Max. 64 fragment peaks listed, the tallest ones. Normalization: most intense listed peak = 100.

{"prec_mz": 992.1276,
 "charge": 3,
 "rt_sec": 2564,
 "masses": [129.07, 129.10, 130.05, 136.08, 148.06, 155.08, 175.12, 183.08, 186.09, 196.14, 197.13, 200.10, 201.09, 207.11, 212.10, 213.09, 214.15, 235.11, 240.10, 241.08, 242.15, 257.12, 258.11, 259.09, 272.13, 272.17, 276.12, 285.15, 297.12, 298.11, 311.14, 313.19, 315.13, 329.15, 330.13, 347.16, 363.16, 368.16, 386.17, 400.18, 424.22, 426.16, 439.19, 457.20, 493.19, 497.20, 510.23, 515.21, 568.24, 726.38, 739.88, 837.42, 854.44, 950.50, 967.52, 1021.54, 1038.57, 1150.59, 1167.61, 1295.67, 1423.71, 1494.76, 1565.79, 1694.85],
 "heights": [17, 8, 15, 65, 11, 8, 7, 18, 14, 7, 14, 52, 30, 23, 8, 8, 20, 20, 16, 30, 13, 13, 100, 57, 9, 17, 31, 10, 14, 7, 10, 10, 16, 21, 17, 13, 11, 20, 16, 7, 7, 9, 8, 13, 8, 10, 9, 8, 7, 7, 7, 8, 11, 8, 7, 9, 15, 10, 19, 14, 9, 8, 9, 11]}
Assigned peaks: 258.11 = y_2-H2O | 136.08 = immonium Y | 259.09 = y_2-NH3 | 200.10 = internal QA | 276.12 = y_2 | 201.09 = internal AE | 207.11 = internal AY-CO | 329.15 = y_3-H2O | 235.11 = internal AY | 368.16 = internal EQQ-H2O | 214.15 = a_2 | 1167.61 = b_10 | 183.08 = internal AE-H2O | 129.07 = internal GA | 330.13 = y_3-NH3 | 386.17 = internal EQQ | 315.13 = internal EGQ | 130.05 = y_1-H2O | 1038.57 = b_9 | 1295.67 = b_11 | 297.12 = internal EGQ-H2O | 186.09 = internal GQ | 257.12 = internal QQ | 347.16 = y_3 | 242.15 = b_2 | 457.20 = internal AEQQ | 854.44 = b_7 | 363.16 = internal YAQ | 148.06 = y_1 | 1694.85 = b_15 | 1150.59 = b_10-NH3 | 313.19 = b_3 | 1565.79 = b_14 | 510.23 = y_4 | 272.13 = internal AAE | 1021.54 = b_9-NH3 | 1494.76 = b_13 | 950.50 = b_8-NH3 | 493.19 = y_4-NH3 | 837.42 = b_7-NH3 | 400.18 = internal QAAE | 424.22 = b_4-H2O | 967.52 = b_8
Best candidate: QLAEQQRIAEQQAAEGQEGAGAEAYAQE [50%] or QLAEQQRLAEQQAAEGQEGAGAEAYAQE [50%]
Leucine and isoleucine cannot be told apart here.
Measured neutral mass: 2973.361 Da

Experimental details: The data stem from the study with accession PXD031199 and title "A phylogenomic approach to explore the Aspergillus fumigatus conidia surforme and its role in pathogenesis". Conditions of this sample: material: conidial surface peptides (trypsin shaving); medium: potato dextrose agar. The proteins were cleaved with trypsin. Data were collected on Q Exactive HF.